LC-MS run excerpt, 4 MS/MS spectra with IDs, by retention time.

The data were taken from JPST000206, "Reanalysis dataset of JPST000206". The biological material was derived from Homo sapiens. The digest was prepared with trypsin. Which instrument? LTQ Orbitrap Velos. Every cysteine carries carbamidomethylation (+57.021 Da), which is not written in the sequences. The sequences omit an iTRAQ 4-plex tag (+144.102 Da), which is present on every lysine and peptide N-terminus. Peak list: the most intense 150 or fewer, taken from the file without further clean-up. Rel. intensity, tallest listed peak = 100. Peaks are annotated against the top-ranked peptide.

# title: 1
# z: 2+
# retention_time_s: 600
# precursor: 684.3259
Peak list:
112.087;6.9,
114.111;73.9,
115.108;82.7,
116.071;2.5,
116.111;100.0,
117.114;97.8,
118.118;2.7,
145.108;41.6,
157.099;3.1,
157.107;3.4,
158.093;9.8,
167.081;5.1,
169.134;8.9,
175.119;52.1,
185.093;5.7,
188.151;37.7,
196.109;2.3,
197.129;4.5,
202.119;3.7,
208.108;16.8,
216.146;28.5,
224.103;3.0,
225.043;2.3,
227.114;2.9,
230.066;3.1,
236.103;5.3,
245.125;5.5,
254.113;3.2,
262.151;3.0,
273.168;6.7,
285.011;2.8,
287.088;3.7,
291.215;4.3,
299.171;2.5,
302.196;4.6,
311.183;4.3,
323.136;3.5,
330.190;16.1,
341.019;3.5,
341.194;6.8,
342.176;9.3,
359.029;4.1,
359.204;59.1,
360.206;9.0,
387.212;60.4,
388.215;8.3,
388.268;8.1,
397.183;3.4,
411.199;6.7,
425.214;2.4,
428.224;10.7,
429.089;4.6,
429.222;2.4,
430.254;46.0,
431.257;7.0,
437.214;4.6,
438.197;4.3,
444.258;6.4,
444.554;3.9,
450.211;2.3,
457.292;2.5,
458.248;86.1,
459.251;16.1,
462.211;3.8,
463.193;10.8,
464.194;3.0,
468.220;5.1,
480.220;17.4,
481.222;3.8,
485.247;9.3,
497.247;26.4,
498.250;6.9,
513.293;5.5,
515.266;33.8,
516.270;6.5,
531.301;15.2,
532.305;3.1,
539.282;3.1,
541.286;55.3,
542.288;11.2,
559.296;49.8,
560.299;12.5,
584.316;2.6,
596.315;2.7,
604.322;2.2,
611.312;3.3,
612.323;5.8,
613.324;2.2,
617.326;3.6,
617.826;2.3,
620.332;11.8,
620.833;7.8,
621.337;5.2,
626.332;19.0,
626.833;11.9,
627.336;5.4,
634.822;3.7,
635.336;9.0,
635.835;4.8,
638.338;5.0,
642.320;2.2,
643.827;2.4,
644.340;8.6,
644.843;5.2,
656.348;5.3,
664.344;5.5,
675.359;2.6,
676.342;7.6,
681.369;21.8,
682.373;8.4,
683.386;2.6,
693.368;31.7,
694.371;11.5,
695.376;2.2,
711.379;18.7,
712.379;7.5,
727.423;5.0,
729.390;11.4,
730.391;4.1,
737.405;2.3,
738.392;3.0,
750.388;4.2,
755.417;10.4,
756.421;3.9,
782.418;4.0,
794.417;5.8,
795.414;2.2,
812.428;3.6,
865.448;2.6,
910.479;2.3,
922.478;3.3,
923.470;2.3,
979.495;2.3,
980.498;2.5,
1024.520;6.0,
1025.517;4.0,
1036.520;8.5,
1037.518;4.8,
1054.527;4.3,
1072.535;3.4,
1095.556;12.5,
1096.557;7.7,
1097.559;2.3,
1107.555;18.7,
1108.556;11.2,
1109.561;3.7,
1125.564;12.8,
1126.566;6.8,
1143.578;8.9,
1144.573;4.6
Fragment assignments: {"175.119": "y1", "262.151": "y2", "359.204": "y3", "216.146": "b1", "273.168": "b2", "330.190": "b3", "387.212": "b4", "458.248": "b5", "559.296": "b6", "656.348": "b7", "755.417": "b8", "157.107": "y1-H2O", "158.093": "y1-NH3", "245.125": "y2-NH3", "341.194": "y3-H2O", "342.176": "y3-NH3", "428.224": "y4-H3PO4", "711.379": "y7-H3PO4", "812.428": "y8-H3PO4", "1054.527": "y12-H3PO4", "541.286": "b6-H2O", "638.338": "b7-H2O", "737.405": "b8-H2O", "1095.556": "b12-H3PO4", "188.151": "a1", "302.196": "a3", "430.254": "a5", "531.301": "a6", "727.423": "a8", "635.336": "precursor-H3PO4++", "157.099": "int(PS-CO)", "167.081": "int(PS-H2O)", "169.134": "int(PV-CO)", "185.093": "int(PS)", "197.129": "int(PV)", "112.087": "Imm-R-NH3", "145.108": "intact tag", "114.111": "reporter", "115.108": "reporter", "116.111": "reporter", "117.114": "reporter", "118.118": "reporter M+1", "360.206": "y3 M+1", "388.215": "b4 M+1", "429.222": "y4-H3PO4 M+1", "431.257": "a5 M+1", "459.251": "b5 M+1", "532.305": "a6 M+1", "542.288": "b6-H2O M+1", "560.299": "b6 M+1", "635.835": "precursor-H3PO4++ M+1", "712.379": "y7-H3PO4 M+1", "756.421": "b8 M+1", "1096.557": "b12-H3PO4 M+1", "1097.559": "b12-H3PO4 M+2"}
Call: AGGGATPVSS(ph)PSR
How sure: 0.98

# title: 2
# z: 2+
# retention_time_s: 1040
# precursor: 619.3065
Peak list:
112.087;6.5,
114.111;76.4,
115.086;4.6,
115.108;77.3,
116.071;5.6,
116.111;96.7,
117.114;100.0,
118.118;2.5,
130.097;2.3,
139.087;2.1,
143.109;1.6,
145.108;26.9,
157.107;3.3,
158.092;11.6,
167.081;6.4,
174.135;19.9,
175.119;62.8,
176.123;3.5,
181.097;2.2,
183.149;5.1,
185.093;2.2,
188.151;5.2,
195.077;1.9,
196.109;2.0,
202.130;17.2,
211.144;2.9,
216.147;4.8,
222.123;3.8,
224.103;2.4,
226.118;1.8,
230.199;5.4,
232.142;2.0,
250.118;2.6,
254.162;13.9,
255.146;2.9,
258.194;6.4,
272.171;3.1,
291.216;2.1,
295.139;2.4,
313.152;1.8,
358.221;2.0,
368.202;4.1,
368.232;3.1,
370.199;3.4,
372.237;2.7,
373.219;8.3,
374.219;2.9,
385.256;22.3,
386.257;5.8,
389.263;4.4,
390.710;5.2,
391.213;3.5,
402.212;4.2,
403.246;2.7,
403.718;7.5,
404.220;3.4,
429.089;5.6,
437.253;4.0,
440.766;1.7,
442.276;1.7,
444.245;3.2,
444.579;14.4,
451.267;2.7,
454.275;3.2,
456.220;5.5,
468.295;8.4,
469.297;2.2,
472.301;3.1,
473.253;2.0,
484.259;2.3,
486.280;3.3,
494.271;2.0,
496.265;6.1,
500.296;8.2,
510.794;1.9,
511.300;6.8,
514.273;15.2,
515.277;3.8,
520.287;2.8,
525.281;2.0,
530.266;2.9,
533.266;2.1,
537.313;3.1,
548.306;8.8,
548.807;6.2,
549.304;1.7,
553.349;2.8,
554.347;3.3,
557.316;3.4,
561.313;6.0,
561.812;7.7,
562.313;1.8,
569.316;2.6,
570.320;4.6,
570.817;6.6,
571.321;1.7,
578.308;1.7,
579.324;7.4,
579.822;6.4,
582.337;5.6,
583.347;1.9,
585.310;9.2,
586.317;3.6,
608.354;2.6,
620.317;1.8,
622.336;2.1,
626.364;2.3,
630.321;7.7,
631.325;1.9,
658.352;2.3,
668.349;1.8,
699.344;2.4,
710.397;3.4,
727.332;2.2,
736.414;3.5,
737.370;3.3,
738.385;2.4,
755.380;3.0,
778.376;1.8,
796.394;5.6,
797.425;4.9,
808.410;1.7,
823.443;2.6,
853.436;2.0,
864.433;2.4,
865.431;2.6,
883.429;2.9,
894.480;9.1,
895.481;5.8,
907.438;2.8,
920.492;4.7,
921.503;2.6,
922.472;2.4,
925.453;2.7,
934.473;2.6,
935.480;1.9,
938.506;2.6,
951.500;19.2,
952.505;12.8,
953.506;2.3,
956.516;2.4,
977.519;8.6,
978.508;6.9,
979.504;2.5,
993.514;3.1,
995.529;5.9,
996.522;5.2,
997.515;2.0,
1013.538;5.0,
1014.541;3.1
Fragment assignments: {"175.119": "y1", "385.256": "y3", "202.130": "b1", "514.273": "b4", "585.310": "b5", "157.107": "y1-H2O", "158.092": "y1-NH3", "368.232": "y3-NH3", "454.275": "y4-H3PO4", "626.364": "y6-H3PO4", "938.506": "y9-H3PO4", "368.202": "b3-H2O", "496.265": "b4-H2O", "668.349": "b6-H2O", "755.380": "b7-H3PO4", "174.135": "a1", "358.221": "a3", "486.280": "a4", "557.316": "a5", "570.320": "precursor-H3PO4++", "295.139": "int(PSQ-H2O)", "313.152": "int(PSQ)", "112.087": "Imm-R-NH3", "145.108": "intact tag", "114.111": "reporter", "115.108": "reporter", "116.111": "reporter", "117.114": "reporter", "118.118": "reporter M+1", "176.123": "y1 M+1", "386.257": "y3 M+1", "515.277": "b4 M+1", "586.317": "b5 M+1"}
Call: GPSQATS(ph)PIR
How sure: 0.95

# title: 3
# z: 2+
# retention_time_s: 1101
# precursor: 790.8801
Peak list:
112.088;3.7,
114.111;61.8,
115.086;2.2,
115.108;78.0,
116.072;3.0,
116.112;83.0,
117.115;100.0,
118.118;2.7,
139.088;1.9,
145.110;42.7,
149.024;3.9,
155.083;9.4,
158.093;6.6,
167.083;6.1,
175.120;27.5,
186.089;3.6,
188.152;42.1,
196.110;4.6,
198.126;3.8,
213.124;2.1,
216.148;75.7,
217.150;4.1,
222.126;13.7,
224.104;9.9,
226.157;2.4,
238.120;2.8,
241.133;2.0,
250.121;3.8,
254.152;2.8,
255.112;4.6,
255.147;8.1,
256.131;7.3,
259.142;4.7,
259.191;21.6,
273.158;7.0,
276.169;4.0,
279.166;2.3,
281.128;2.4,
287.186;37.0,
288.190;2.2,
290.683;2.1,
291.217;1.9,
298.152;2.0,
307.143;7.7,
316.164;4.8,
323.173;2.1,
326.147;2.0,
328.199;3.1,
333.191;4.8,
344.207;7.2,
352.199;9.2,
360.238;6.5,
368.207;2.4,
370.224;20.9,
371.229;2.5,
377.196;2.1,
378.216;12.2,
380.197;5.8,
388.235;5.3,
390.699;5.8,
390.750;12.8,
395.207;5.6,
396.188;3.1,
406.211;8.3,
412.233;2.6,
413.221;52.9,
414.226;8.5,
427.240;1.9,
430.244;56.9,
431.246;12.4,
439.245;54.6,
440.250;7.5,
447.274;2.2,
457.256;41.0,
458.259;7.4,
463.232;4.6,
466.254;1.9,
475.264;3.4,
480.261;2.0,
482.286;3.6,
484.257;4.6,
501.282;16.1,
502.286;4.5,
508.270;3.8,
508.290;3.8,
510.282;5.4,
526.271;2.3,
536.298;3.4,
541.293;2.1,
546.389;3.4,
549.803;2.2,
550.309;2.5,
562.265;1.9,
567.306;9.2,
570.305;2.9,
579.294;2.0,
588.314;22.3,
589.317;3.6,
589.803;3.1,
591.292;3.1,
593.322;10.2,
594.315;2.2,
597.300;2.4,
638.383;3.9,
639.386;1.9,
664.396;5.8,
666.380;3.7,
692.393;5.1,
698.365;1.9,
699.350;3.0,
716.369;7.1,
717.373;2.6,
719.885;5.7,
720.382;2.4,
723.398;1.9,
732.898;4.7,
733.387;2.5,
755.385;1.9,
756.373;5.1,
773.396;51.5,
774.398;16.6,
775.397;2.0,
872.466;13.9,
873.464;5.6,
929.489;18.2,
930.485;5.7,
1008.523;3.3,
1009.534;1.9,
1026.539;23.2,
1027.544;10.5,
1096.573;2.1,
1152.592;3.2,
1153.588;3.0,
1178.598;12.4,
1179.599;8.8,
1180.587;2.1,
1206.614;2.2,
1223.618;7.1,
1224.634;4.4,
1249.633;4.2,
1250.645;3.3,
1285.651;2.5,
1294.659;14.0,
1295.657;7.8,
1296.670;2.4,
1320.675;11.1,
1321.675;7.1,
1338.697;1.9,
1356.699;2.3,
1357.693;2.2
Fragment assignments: {"175.120": "y1", "276.169": "y2", "333.191": "y3", "430.244": "y4", "501.282": "y5", "588.314": "y6", "716.369": "y7", "773.396": "y8", "872.466": "y9", "929.489": "y10", "1026.539": "y11", "216.148": "b1", "287.186": "b2", "388.235": "b3", "158.093": "y1-NH3", "259.142": "y2-NH3", "316.164": "y3-NH3", "412.233": "y4-H2O", "413.221": "y4-NH3", "484.257": "y5-NH3", "570.305": "y6-H2O", "698.365": "y7-H2O", "699.350": "y7-NH3", "755.385": "y8-H2O", "756.373": "y8-NH3", "1008.523": "y11-H2O", "370.224": "b3-H2O", "457.256": "b4-H3PO4", "188.152": "a1", "259.191": "a2", "360.238": "a3", "155.083": "int(PG)", "186.089": "int(GQ)", "238.120": "int(SAP-H2O)", "254.152": "int(PGV)", "256.131": "int(SAP)", "526.271": "int(PGVGQS)", "112.088": "Imm-R-NH3", "145.110": "intact tag", "114.111": "reporter", "115.108": "reporter", "116.112": "reporter", "117.115": "reporter", "118.118": "reporter M+1", "217.150": "b1 M+1", "288.190": "b2 M+1", "371.229": "b3-H2O M+1", "414.226": "y4-NH3 M+1", "431.246": "y4 M+1", "458.259": "b4-H3PO4 M+1", "502.286": "y5 M+1", "589.317": "y6 M+1", "717.373": "y7 M+1", "774.398": "y8 M+1", "775.397": "y8 M+2", "873.464": "y9 M+1", "930.485": "y10 M+1", "1009.534": "y11-H2O M+1", "1027.544": "y11 M+1"}
Call: AATS(ph)PGVGQSAPGTR
How sure: 0.98

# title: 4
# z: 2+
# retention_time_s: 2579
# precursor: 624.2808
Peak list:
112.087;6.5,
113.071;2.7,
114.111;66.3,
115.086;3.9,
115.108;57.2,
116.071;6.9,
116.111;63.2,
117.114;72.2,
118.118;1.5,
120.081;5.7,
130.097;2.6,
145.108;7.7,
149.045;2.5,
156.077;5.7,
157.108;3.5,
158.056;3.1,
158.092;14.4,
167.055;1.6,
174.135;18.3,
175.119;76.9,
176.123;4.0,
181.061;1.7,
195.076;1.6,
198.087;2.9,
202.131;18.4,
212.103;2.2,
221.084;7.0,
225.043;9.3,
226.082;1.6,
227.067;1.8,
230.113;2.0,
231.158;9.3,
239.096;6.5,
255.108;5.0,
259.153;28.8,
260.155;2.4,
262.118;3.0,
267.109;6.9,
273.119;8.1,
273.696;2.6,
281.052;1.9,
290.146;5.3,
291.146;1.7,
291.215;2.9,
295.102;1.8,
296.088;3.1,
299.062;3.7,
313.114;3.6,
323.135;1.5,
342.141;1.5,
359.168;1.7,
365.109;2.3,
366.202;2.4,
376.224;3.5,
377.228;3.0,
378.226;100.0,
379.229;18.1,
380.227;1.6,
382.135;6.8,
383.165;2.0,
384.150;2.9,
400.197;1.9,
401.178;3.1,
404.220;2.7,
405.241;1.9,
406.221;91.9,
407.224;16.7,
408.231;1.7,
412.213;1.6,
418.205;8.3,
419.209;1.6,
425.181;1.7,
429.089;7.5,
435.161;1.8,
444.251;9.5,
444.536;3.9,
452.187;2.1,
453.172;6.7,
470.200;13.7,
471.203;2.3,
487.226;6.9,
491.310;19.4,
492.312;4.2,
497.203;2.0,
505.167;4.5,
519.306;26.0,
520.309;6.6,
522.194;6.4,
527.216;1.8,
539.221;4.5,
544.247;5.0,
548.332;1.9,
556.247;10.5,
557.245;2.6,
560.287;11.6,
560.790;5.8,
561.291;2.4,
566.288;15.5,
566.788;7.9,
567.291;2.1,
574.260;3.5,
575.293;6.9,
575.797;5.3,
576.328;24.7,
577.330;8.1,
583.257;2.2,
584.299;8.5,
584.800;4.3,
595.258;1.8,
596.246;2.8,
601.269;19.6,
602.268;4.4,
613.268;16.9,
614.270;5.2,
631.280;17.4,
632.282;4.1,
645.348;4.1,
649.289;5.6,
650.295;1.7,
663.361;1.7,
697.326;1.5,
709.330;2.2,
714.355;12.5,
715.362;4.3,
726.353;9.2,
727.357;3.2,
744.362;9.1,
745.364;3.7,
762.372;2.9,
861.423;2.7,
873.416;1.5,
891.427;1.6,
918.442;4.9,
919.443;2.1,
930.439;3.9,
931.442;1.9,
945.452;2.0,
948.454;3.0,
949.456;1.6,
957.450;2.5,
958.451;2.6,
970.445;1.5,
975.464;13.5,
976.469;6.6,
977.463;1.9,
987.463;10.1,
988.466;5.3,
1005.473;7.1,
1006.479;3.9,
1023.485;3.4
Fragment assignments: {"175.119": "y1", "290.146": "y2", "418.205": "y3", "202.131": "b1", "259.153": "b2", "406.221": "b3", "519.306": "b4", "576.328": "b5", "663.361": "b6", "157.108": "y1-H2O", "158.092": "y1-NH3", "273.119": "y2-NH3", "400.197": "y3-H2O", "401.178": "y3-NH3", "487.226": "y4-H3PO4", "574.260": "y5-H3PO4", "631.280": "y6-H3PO4", "744.362": "y7-H3PO4", "891.427": "y8-H3PO4", "948.454": "y9-H3PO4", "645.348": "b6-H2O", "975.464": "b9-H3PO4", "174.135": "a1", "231.158": "a2", "378.226": "a3", "491.310": "a4", "548.332": "a5", "575.293": "precursor-H3PO4++", "112.087": "Imm-R-NH3", "120.081": "Imm-F", "145.108": "intact tag", "114.111": "reporter", "115.108": "reporter", "116.111": "reporter", "117.114": "reporter", "118.118": "reporter M+1", "176.123": "y1 M+1", "260.155": "b2 M+1", "291.146": "y2 M+1", "379.229": "a3 M+1", "380.227": "a3 M+2", "407.224": "b3 M+1", "408.231": "b3 M+2", "419.209": "y3 M+1", "492.312": "a4 M+1", "520.309": "b4 M+1", "575.797": "precursor-H3PO4++ M+1", "577.330": "b5 M+1", "632.282": "y6-H3PO4 M+1", "745.364": "y7-H3PO4 M+1", "949.456": "y9-H3PO4 M+1", "976.469": "b9-H3PO4 M+1", "977.463": "b9-H3PO4 M+2"}
Call: GGFLGSS(ph)QDR
How sure: 0.95